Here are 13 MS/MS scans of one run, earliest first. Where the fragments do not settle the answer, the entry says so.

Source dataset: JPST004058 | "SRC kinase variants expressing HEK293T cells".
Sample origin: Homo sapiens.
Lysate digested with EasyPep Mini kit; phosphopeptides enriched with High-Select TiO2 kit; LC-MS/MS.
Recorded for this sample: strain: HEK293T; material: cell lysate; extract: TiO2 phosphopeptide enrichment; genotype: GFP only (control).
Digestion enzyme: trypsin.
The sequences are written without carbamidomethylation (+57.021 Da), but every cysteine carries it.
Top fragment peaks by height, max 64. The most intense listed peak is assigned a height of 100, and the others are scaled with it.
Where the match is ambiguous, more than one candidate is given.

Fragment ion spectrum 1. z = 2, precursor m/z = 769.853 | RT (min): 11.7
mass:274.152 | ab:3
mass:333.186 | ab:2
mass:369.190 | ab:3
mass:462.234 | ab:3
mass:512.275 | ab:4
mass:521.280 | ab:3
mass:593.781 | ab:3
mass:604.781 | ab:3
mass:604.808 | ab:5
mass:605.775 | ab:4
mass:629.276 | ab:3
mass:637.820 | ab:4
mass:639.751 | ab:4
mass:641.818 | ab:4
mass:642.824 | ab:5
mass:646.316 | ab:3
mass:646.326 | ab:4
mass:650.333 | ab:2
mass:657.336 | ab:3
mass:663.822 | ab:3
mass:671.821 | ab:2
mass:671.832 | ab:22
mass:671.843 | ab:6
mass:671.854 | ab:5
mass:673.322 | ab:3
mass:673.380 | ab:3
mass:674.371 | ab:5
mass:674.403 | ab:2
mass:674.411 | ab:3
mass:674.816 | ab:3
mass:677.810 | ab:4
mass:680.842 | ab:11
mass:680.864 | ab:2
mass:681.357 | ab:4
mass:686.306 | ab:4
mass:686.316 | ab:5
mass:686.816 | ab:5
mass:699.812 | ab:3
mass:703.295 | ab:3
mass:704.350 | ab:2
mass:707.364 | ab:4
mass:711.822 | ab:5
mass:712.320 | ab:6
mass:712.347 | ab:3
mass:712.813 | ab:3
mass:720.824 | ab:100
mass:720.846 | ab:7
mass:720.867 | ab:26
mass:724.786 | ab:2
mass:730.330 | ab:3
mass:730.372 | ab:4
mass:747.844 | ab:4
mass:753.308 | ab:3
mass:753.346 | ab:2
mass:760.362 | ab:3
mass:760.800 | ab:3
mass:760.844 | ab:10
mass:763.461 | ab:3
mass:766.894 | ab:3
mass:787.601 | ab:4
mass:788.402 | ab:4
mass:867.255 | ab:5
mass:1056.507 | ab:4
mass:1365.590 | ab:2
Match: VGS[Phospho]AAPSRSPSETGR
Conf.: 50%
Competing matches: VGSAAPSRS[Phospho]PSETGR 30%; VGSAAPS[Phospho]RSPSETGR 10%
Measured neutral mass: 1537.691 Da
Identified fragments for the leading candidate:
y3	333.186
y4	462.234
y6	646.316
y10-NH3	1056.507
y13-NH3	1365.590
y13-H3PO4^2	642.824
p-H3PO4^2	720.867
p-H2O^2	760.844

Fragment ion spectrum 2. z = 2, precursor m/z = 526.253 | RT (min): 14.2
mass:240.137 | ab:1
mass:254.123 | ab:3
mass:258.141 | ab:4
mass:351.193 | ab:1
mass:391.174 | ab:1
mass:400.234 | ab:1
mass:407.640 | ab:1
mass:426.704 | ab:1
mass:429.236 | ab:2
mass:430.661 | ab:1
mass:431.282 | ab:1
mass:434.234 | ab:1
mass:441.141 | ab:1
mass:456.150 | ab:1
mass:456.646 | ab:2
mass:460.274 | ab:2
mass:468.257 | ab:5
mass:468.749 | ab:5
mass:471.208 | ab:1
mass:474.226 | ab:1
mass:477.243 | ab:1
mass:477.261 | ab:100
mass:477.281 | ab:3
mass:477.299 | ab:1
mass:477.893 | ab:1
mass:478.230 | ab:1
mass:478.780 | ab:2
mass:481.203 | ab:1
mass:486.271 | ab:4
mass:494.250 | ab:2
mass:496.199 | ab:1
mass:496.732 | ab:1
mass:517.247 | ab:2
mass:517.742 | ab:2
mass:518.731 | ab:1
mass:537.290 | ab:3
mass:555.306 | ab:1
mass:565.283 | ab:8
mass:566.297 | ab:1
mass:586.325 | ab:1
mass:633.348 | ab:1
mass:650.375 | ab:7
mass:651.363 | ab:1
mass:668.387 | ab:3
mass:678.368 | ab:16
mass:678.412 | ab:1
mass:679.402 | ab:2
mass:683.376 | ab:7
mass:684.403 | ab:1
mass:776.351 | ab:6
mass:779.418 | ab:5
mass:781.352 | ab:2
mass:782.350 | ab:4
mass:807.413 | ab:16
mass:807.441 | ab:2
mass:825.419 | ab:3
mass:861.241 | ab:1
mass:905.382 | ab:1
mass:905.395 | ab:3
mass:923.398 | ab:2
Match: NRPGS[Phospho]ALEK
Conf.: 99%
Competing matches: nothing close
Share of listed intensity explained: 67%; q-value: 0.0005; Measured neutral mass: 1050.491 Da; Order taken from the database: N1-R2, P3-S5, A6-L7
Identified fragments:
y4	460.274
y7	781.352
y7^2	391.174
b7	776.351
b8	905.382
y2-H2O	258.141
y6-H3PO4	586.325
y7-H3PO4	683.376
b2-NH3	254.123
b5-H3PO4	494.250
b6-H3PO4	565.283
b7-H3PO4	678.368
b8-H3PO4	807.413
p-H3PO4^2	477.261
p-H2O^2	517.247
p-NH3^2	517.742

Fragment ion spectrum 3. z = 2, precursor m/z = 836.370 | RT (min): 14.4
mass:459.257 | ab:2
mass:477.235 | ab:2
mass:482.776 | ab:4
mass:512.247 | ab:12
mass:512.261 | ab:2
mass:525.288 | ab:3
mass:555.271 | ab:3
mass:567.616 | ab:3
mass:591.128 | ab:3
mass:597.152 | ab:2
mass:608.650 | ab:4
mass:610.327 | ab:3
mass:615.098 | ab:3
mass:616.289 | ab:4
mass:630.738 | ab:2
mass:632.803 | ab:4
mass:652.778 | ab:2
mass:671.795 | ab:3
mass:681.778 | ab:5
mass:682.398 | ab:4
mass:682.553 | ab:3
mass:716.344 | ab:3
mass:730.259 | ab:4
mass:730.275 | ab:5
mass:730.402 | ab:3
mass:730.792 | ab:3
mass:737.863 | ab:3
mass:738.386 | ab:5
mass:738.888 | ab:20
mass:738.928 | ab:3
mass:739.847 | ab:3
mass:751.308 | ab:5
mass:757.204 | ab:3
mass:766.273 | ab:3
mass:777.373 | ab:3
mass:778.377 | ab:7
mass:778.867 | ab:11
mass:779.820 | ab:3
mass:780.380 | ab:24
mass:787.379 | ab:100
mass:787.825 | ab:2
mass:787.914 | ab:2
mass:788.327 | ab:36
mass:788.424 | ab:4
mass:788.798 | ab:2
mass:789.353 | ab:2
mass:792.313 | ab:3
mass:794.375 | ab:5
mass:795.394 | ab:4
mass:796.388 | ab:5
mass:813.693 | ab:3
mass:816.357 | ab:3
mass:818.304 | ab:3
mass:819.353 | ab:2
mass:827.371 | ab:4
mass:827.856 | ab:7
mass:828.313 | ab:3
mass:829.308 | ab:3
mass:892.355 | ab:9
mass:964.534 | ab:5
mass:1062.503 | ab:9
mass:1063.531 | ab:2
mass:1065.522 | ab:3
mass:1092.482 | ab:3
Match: LGASNS[Phospho]PGQPNS[Phospho]VKR
Conf.: 70%
Competing matches: LGAS[Phospho]NSPGQPNS[Phospho]VKR 20%
Measured neutral mass: 1670.725 Da
Identified fragments for the leading candidate:
y6	780.380
y9	1062.503
y13^2	751.308
y14^2	779.820
b9	892.355
y6-H3PO4	682.398
y9-H3PO4	964.534
b6-H3PO4	512.247
b9-H3PO4	794.375
p-H3PO4^2	787.379
p-NH3^2	827.856

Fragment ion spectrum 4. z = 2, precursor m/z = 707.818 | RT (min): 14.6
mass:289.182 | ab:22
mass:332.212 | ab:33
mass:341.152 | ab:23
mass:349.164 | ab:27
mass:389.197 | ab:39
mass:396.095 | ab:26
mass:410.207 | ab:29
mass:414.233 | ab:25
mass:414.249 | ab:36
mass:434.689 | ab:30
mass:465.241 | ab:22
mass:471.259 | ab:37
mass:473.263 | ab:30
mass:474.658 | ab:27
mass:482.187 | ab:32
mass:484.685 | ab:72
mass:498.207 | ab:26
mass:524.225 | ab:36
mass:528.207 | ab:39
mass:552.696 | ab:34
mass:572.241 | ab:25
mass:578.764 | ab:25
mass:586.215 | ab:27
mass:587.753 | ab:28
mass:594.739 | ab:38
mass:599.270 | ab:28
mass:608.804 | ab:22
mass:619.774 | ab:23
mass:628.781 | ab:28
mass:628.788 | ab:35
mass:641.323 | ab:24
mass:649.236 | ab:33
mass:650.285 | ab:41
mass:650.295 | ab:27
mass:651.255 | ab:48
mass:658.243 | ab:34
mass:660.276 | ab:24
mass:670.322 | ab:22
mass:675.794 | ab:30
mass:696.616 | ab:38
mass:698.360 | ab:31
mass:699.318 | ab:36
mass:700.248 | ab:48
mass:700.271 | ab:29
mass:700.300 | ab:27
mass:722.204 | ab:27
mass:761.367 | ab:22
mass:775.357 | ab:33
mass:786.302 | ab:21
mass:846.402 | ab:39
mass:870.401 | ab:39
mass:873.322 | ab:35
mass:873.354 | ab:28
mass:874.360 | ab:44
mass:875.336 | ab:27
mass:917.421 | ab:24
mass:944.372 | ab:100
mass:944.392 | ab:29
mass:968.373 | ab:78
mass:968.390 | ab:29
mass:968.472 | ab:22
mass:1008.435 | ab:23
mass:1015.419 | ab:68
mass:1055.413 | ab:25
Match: ASIQAASAES[Phospho]SGQK
Conf.: 60%
Competing matches: ASIQAASAESS[Phospho]GQK 35%
Measured neutral mass: 1413.621 Da
Identified fragments for the leading candidate:
y5	586.215
y7	786.302
y8	873.322
y9	944.372
y10	1015.419
y11^2	572.241
y12^2	628.781
b5	471.259
y8-H3PO4	775.357
y9-H3PO4	846.402
y10-H3PO4	917.421
y12-H2O^2	619.774

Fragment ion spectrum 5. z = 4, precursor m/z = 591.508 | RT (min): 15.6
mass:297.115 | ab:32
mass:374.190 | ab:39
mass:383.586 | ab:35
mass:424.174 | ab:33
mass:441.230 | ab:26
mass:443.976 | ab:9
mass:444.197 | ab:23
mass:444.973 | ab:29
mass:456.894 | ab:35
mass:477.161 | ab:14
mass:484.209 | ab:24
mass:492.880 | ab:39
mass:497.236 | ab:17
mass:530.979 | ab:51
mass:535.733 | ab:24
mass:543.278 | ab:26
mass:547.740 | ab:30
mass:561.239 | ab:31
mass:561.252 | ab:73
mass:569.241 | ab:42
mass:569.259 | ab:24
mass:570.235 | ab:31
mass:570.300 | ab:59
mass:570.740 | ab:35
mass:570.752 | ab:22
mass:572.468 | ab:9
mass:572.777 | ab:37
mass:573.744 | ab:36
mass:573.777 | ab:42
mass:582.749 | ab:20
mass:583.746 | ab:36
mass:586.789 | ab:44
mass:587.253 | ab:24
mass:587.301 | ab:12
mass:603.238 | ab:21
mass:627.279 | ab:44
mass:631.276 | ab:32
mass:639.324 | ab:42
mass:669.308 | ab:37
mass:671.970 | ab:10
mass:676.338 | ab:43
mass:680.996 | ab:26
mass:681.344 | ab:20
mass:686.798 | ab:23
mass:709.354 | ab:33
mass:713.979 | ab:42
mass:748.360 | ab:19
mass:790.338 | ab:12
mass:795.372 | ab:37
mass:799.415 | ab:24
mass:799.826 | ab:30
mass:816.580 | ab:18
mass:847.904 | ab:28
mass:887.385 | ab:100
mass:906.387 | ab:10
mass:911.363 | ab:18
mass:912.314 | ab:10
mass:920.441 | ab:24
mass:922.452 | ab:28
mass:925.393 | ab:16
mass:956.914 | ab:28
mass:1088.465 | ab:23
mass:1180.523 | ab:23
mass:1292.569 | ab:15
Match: SHPETLTHTAS[Phospho]PHPGGAEEGDR
Conf.: 65%
Competing matches: S[Phospho]HPETLTHTASPHPGGAEEGDR 10%; SHPETLT[Phospho]HTASPHPGGAEEGDR 5%
Measured neutral mass: 2362.003 Da
Identified fragments for the leading candidate:
y8	790.338
y9	887.385
y9^2	444.197
y11^2	561.252
y17^2	906.387
y18^2	956.914
b13^3	492.880
y13-H3PO4^2	631.276
b7-H2O	748.360
b11-H3PO4^2	572.777
b16-H3PO4^2	795.372
p-NH3^4	587.253

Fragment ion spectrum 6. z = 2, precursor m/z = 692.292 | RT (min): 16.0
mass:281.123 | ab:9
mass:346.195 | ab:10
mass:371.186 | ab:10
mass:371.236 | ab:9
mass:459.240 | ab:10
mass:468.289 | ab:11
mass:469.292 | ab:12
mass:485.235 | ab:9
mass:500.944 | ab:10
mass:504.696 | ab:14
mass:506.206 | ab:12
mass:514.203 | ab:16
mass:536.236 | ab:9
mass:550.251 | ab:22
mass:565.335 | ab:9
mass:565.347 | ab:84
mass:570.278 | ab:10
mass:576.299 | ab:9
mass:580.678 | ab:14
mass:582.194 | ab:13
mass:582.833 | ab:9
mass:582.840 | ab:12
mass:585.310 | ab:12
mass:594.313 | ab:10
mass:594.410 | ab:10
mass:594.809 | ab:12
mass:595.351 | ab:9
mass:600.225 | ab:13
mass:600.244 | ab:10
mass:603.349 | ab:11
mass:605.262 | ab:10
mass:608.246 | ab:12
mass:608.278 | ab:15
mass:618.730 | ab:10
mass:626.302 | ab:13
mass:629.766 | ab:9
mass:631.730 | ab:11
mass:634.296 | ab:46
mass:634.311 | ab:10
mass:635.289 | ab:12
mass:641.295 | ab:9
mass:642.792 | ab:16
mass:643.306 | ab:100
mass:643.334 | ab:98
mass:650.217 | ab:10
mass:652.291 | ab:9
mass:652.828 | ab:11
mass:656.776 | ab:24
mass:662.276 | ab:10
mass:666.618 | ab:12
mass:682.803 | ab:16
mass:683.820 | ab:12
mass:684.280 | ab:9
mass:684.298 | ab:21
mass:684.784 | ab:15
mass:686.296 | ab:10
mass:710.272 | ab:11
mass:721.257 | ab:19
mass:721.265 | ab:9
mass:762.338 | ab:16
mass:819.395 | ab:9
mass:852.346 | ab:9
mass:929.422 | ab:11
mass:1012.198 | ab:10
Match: APQTS[Phospho]SS[Phospho]PPPVR
Conf.: 20%
Competing matches: APQT[Phospho]SSS[Phospho]PPPVR 20%; APQTSS[Phospho]S[Phospho]PPPVR 15%; APQTS[Phospho]S[Phospho]SPPPVR 10%
Measured neutral mass: 1382.569 Da
Identified fragments for the leading candidate:
y3	371.236
y4	468.289
y5	565.347
y10^2	608.246
y11^2	656.776
b7-H3PO4	721.257
p-H3PO4^2	643.306

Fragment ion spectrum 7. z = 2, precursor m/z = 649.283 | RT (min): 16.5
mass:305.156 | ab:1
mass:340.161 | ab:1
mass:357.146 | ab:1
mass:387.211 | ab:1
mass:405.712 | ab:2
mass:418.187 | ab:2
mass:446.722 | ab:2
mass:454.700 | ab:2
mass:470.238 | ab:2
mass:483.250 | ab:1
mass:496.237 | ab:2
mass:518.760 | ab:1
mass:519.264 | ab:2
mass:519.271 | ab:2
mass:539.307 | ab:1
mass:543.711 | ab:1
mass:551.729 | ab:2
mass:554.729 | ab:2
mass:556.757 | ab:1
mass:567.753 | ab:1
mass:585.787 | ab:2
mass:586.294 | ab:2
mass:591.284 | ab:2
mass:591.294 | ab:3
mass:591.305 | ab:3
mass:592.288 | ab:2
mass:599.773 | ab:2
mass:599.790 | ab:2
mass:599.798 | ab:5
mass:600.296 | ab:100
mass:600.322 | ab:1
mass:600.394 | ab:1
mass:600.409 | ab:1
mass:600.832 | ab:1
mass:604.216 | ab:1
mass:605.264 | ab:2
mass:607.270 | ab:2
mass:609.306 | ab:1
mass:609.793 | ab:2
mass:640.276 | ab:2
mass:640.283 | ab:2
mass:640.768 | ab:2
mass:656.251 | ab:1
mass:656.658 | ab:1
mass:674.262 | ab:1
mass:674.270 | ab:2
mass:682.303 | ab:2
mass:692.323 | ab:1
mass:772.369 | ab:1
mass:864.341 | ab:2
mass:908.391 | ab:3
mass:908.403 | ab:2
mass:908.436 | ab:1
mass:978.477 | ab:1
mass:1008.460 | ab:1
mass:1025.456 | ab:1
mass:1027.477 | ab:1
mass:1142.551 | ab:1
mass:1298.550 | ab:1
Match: YPEPERPS[Phospho]SR
Conf.: 50%
Competing matches: YPEPERPSS[Phospho]R 50%
Measured neutral mass: 1296.551 Da
Identified fragments for the leading candidate:
y5	682.303
y7	908.403
y7^2	454.700
y9^2	567.753
b6	772.369
y7-H3PO4^2	405.712
y8-H3PO4^2	470.238
y9-H3PO4^2	518.760
b9-H3PO4	1025.456
p-H3PO4^2	600.296
p-H2O^2	640.276
p-NH3^2	640.768
PEPER internal	609.306

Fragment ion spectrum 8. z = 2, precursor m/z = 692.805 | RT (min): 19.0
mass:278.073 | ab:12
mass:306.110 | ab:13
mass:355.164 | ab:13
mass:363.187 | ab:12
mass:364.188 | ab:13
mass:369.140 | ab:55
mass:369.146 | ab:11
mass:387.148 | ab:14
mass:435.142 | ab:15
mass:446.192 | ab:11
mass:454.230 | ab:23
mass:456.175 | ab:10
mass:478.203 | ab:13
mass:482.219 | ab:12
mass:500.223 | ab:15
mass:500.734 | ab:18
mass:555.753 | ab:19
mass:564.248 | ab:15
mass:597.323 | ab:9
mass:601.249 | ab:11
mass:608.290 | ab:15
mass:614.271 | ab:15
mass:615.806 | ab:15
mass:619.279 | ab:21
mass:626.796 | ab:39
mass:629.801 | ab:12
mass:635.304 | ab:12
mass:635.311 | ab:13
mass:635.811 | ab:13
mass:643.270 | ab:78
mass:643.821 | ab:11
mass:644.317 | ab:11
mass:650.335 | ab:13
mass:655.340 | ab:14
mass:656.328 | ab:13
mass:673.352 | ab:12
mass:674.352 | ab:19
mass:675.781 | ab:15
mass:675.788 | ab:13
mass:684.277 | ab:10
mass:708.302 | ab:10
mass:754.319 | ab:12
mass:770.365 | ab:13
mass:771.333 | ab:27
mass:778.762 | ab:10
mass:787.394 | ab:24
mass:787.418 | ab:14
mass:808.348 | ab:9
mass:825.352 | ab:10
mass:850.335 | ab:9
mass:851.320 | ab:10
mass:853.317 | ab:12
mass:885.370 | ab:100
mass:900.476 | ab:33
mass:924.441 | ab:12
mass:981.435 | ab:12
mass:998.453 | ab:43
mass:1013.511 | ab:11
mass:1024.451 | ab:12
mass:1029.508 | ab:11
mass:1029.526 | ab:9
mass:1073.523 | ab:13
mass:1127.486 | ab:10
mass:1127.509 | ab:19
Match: EQELNQS[Phospho]ISEK
Conf.: 85%
Competing matches: EQELNQSIS[Phospho]EK 15%
Share of listed intensity explained: 49%; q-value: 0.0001; Measured neutral mass: 1383.595 Da; Order taken from the database: E1-Q2, S7-I8, S9-K11
Identified fragments for the leading candidate:
y3	363.187
y5	643.270
y6	771.333
y7	885.370
y8	998.453
y9	1127.509
y9^2	564.248
b3	387.148
b5	614.271
y6-H3PO4	673.352
y7-H3PO4	787.394
y8-H3PO4	900.476
y8-NH3	981.435
y9-H3PO4	1029.526
y10-H2O^2	619.279
b3-H2O	369.140
b4-H2O	482.219
b8-H3PO4	924.441
p-H3PO4^2	643.821
p-NH3^2	684.277
p-H3PO4^2 isotope	644.317

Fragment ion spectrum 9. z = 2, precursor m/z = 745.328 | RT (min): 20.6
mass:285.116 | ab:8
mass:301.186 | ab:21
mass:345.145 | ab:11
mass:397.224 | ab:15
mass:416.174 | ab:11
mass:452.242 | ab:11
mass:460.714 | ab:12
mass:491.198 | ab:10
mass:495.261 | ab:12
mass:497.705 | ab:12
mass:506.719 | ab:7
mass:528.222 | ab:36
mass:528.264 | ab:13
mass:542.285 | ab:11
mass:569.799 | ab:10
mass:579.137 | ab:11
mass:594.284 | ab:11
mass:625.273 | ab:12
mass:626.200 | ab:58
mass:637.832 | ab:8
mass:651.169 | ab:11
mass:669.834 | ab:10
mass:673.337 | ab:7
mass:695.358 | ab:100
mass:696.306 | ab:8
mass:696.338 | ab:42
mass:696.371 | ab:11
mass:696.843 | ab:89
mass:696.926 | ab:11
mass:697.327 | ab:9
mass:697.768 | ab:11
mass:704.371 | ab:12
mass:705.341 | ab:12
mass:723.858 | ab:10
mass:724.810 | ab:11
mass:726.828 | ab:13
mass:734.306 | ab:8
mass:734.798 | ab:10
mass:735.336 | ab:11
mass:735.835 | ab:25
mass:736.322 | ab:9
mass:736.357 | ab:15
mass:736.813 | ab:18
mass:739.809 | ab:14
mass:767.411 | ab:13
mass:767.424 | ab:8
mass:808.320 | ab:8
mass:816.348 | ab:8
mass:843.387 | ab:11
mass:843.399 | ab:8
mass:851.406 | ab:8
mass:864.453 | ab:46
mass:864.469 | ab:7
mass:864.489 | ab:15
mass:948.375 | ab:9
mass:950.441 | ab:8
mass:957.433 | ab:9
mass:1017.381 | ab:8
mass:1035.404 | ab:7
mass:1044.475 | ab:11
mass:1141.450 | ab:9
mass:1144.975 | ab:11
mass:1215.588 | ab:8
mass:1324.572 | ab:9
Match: [Acetyl]-MERS[Phospho]PPQSPGPGK
Conf.: 99%
Competing matches: nothing close
Share of listed intensity explained: 30%; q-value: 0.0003; Measured neutral mass: 1488.641 Da; Order taken from the database: M1-E2, R3-S4, P6-Q7, P9-G10, P11-K13
Identified fragments:
y3	301.186
y6	542.285
y8	767.411
y9	864.453
y11^2	594.284
b4	626.200
b7	948.375
b8	1035.404
b4-H3PO4	528.222
b5-H3PO4	625.273
b8-H2O	1017.381
p-H3PO4^2	696.338
p-H2O^2	736.322
p-NH3^2	736.813

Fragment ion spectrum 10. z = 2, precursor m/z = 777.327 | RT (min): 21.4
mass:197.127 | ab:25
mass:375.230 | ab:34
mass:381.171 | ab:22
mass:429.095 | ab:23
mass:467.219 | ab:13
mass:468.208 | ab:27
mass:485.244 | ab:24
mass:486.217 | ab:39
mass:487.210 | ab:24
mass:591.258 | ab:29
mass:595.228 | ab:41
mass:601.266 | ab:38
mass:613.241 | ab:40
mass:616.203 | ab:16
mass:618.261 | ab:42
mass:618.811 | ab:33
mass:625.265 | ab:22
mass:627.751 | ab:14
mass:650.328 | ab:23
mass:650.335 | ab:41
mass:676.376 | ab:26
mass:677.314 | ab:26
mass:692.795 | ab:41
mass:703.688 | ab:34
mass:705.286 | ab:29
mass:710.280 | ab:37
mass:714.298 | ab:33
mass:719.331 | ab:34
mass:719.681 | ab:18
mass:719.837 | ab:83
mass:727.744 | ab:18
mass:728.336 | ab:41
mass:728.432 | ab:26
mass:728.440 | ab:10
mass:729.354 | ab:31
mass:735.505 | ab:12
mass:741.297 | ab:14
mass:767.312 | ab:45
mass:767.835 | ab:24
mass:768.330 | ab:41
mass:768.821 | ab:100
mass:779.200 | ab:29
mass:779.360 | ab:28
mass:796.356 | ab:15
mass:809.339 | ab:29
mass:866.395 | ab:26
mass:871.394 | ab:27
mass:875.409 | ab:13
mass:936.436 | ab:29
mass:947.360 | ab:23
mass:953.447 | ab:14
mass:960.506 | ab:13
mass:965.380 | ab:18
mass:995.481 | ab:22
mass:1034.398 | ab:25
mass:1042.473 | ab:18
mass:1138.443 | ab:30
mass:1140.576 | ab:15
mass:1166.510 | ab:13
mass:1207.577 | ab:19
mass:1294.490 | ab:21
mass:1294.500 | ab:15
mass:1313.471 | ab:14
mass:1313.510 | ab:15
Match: QLSSSSSYS[Phospho]GDISR
Conf.: 60%
Competing matches: QLSSSSS[Phospho]YSGDISR 10%; QLSSSSSYSGDIS[Phospho]R 10%; QLSSSSSY[Phospho]SGDISR 10%
Measured neutral mass: 1552.639 Da
Identified fragments for the leading candidate:
y3	375.230
y10	1138.443
y11^2	613.241
b7	677.314
y7-H3PO4	779.360
y8-H3PO4	866.395
y8-NH3	947.360
y9-H3PO4	953.447
y9-NH3	1034.398
y12-H2O	1294.490
b5-H2O	485.244
b5-NH3	486.217
p-H3PO4^2	728.336
p-H2O^2	768.330
p-NH3^2	768.821

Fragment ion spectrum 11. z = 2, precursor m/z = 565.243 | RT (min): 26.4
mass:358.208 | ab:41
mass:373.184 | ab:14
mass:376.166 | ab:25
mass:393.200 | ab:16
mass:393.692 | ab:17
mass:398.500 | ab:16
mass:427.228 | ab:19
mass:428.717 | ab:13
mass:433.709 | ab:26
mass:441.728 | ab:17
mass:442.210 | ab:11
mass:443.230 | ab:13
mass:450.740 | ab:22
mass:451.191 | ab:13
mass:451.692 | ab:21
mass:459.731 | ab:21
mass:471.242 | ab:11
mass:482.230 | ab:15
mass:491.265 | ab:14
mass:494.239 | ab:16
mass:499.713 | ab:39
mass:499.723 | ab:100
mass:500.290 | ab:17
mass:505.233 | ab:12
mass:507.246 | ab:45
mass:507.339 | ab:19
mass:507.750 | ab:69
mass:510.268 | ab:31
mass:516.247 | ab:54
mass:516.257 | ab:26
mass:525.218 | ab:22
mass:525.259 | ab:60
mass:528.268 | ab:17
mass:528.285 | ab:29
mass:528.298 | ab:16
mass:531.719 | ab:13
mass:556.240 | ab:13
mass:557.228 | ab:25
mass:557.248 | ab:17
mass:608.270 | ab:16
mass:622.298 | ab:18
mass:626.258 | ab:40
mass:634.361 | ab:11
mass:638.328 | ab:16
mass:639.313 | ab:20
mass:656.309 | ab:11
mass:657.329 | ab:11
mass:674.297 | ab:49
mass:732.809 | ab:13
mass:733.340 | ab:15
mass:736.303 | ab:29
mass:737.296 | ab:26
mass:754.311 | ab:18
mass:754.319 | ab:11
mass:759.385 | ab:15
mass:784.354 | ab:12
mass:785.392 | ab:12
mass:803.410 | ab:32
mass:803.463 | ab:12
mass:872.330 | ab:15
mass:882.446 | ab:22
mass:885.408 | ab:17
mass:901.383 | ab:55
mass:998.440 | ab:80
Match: MPFQTS[Phospho]PGGK
Conf.: 98%
Competing matches: nothing close
Share of listed intensity explained: 42%; Measured neutral mass: 1128.471 Da; Order taken from the database: T5-S6, P7-K10
Identified fragments:
y4	358.208
y6	626.258
y7	754.311
y8	901.383
y8^2	451.191
y9	998.440
y9^2	499.723
b3	376.166
y5-H3PO4	427.228
y6-H3PO4	528.285
y7-H2O	736.303
y7-NH3	737.296
y8-H3PO4	803.410
y9-H3PO4^2	450.740
b6-H3PO4	674.297
b9-H3PO4	885.408
p-H3PO4^2	516.257
p-H2O^2	556.240
PFQ internal	373.184

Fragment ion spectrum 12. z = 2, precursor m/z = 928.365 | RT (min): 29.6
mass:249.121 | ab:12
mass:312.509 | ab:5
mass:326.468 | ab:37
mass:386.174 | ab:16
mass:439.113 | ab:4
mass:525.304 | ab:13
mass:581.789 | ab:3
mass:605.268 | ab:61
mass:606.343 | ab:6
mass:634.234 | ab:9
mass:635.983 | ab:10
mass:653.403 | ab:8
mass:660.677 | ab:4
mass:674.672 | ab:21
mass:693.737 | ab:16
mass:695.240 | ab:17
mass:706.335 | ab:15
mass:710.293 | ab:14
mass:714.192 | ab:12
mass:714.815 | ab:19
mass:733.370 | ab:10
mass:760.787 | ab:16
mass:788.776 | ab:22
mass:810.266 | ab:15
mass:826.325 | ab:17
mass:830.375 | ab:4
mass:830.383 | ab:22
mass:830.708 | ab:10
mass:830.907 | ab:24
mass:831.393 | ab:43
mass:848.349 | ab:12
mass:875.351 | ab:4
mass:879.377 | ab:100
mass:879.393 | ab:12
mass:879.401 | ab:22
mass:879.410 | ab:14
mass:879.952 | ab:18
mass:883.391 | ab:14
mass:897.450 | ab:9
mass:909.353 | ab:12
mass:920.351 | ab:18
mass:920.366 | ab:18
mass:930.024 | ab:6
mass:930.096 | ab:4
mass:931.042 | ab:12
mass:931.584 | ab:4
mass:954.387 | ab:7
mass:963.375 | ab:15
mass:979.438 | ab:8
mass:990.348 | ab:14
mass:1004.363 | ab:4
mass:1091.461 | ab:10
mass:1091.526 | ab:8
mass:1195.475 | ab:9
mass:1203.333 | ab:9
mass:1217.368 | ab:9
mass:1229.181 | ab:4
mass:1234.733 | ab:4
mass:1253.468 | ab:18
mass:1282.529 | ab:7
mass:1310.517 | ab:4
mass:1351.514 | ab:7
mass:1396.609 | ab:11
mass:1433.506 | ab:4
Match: TFSFS[Phospho]DDENKPPS[Phospho]PK
Conf.: 65%
Competing matches: T[Phospho]FSFSDDENKPPS[Phospho]PK 10%; TFS[Phospho]FSDDENKPPS[Phospho]PK 10%
Measured neutral mass: 1854.715 Da
Identified fragments for the leading candidate:
y5	605.268
y6	733.370
y9	1091.461
y12^2	760.787
b2	249.121
y7-NH3	830.383
p-H3PO4^2	879.377

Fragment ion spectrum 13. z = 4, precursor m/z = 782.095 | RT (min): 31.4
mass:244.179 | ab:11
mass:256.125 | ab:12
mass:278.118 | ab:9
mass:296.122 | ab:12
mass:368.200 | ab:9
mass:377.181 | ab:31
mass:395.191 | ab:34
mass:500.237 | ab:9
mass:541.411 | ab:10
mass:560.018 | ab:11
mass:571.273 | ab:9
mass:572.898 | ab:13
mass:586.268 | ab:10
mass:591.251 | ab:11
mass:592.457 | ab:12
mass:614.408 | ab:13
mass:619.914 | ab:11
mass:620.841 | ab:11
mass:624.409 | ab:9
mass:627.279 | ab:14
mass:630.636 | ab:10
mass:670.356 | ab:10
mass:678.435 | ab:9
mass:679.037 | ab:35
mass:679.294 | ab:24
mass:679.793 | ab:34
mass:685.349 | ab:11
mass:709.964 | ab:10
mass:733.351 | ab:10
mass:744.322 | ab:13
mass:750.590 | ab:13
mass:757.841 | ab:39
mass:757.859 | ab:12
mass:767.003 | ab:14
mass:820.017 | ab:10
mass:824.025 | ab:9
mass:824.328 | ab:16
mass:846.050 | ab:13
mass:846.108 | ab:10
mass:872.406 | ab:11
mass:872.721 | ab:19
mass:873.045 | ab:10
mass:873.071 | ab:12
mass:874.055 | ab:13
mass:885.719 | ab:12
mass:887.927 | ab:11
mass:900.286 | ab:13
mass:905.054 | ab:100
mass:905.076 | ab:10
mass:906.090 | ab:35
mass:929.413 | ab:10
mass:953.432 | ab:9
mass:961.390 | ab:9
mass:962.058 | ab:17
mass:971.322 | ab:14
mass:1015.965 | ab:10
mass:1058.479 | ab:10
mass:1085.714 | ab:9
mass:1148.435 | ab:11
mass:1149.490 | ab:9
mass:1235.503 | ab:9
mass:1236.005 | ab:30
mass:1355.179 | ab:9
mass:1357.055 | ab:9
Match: EPSVPASCAVSATYERS[Phospho]PS[Phospho]PAHLPDDPK
Conf.: 30%
Competing matches: EPSVPASCAVSATY[Phospho]ERSPS[Phospho]PAHLPDDPK 25%; EPSVPASCAVS[Phospho]ATYERSPS[Phospho]PAHLPDDPK 15%
Measured neutral mass: 3124.351 Da
Identified fragments for the leading candidate:
y5	571.273
y11^2	627.279
y18^3	709.964
y20^2	1149.490
y21^3	820.017
y24^2	1357.055
y24^3	905.054
b26^3	961.390
b3-H2O	296.122
b4-H2O	395.191
PASCAV internal	586.268